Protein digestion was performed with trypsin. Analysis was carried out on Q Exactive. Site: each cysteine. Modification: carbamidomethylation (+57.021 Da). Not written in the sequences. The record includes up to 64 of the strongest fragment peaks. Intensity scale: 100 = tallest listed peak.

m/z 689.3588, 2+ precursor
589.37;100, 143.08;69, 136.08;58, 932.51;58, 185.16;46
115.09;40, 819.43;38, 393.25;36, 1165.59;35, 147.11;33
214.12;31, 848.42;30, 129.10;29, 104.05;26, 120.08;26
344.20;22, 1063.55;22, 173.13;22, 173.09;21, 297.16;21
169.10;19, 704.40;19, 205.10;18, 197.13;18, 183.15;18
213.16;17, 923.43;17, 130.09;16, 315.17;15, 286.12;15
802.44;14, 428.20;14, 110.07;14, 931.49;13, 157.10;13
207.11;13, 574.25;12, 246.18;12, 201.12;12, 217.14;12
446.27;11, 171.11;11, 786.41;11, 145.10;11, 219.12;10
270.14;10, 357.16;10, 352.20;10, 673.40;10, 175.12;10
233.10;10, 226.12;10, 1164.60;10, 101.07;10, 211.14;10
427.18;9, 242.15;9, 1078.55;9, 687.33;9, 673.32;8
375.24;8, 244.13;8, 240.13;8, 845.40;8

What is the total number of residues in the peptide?
Number of residues: 13.

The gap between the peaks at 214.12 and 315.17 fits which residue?
The match is threonine (T): gap 101.05, residue mass 101.05.

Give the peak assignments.
147.11 y1 +K, 246.18 y2 +V, 393.25 y3 +F, 589.37 y5 +PV, 704.40 y6 +D, 819.43 y7 +D, 932.51 y8 +L, 1063.55 y9 +M, 1164.60 y10 +T, 143.08 b2 +AA, 214.12 b3 +A, 315.17 b4 +T, 129.10 y1-H2O, 130.09 y1-NH3, 375.24 y3-H2O, 297.16 b4-H2O, 428.20 b5-H2O, 115.09 a2, 145.10 int. AT-CO, 173.09 int. AT, 197.13 int. PV, 205.10 int. TM-CO, 226.12 int. AAT-H2O, 233.10 int. TM, 244.13 int. AAT, 344.20 int. PVF, 427.18 int. DDPV, 104.05 imm M, 120.08 imm F

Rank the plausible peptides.
AAATMLDDPVFVK [very high, 99%]

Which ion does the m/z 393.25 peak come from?
Peak at m/z 393.25, assigned y3: the last 3 residues (FVK), charge 1+.

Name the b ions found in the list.
b2, b3 and b4.

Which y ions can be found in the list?
y1, y2, y3, y5, y6, y7, y8, y9 and y10.